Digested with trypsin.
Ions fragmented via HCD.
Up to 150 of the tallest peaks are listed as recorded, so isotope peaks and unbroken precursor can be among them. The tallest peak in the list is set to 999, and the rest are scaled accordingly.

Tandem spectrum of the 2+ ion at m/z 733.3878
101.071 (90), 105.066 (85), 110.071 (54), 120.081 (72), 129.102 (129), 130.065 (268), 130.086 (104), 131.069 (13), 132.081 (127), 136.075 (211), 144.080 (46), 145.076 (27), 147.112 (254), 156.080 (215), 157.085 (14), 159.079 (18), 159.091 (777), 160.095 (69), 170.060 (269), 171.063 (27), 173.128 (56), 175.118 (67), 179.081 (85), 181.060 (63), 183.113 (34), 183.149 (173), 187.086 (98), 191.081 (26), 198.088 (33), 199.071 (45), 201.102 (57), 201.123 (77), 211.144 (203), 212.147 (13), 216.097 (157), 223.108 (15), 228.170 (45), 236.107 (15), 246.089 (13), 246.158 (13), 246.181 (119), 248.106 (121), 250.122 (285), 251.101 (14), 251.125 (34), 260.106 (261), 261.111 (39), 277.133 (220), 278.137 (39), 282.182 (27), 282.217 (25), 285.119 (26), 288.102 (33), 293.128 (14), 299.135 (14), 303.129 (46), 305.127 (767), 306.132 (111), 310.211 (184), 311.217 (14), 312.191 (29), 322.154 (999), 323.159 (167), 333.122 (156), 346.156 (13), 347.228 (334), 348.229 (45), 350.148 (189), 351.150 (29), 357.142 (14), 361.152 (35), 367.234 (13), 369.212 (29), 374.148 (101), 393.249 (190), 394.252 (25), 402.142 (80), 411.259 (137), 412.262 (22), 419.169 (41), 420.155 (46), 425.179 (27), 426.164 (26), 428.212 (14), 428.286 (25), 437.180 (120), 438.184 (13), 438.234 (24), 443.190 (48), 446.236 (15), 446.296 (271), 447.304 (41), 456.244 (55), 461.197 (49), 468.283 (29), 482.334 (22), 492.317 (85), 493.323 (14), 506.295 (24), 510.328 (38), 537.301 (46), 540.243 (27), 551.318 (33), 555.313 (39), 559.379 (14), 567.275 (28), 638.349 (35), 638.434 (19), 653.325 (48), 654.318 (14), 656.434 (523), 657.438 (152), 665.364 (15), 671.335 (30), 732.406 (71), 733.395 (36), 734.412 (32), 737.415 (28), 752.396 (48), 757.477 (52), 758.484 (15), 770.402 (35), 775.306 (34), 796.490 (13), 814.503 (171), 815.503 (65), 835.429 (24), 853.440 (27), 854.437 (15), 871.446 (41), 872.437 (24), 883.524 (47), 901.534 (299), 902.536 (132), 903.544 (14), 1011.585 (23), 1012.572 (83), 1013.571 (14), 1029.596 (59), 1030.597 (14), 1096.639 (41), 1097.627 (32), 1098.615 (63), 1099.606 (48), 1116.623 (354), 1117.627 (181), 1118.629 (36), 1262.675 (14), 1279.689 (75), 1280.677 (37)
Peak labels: Imm-Q = 101.071 | y1-18 = 129.102 | y1-17 = 130.086 | Imm-Y = 136.075 | y1 = 147.112 | Imm-W = 159.091 | Imm-W+i = 160.095 | internal-VT-28 = 173.128 | internal-VT-18 = 183.113 | internal-PI-28 = 183.149 | internal-SQ-18 = 198.088 | internal-VT = 201.123 | internal-PI = 211.144 | internal-PI+i = 212.147 | internal-SQ = 216.097 | internal-YS-28 = 223.108 | y2-18 = 228.170 | y2 = 246.181 | internal-YS = 251.101 | internal-SQS-18 = 285.119 | internal-SQS = 303.129 | internal-PIV = 310.211 | internal-PIV+i = 311.217 | internal-TPI = 312.191 | a2 = 322.154 | a2+i = 323.159 | y3 = 347.228 | y3+i = 348.229 | b2 = 350.148 | b2+i = 351.150 | internal-GTPI = 369.212 | internal-TPIV = 411.259 | internal-TPIV+i = 412.262 | b3-18 = 419.169 | y4-18 = 428.286 | b3 = 437.180 | b3+i = 438.184 | y4 = 446.296 | y4+i = 447.304 | y10-18(2+) = 506.295 | internal-PIVTV = 510.328 | y5 = 559.379 | y6 = 656.434 | y6+i = 657.438 | y7 = 757.477 | y7+i = 758.484 | y8-18 = 796.490 | y8 = 814.503 | y8+i = 815.503 | y9-18 = 883.524 | y9 = 901.534 | y9+i = 902.536 | y9+2i = 903.544 | y10-18 = 1011.585 | y10-17 = 1012.572 | y10-17+i = 1013.571 | y10 = 1029.596 | y10+i = 1030.597 | y11-18 = 1098.615 | y11 = 1116.623 | y11+i = 1117.627 | y11+2i = 1118.629 | y12 = 1279.689
Top hit: WYSQSGTPIVTVK, 99%
Modifications: none
Formula: C68H104N16O20
Monoisotopic mass: 1464.7613 Da
Precursor error: -0.2 ppm
Intensity explained: 58%
Cleavages seen: 12 of 12
Measured neutral mass: 1464.761 Da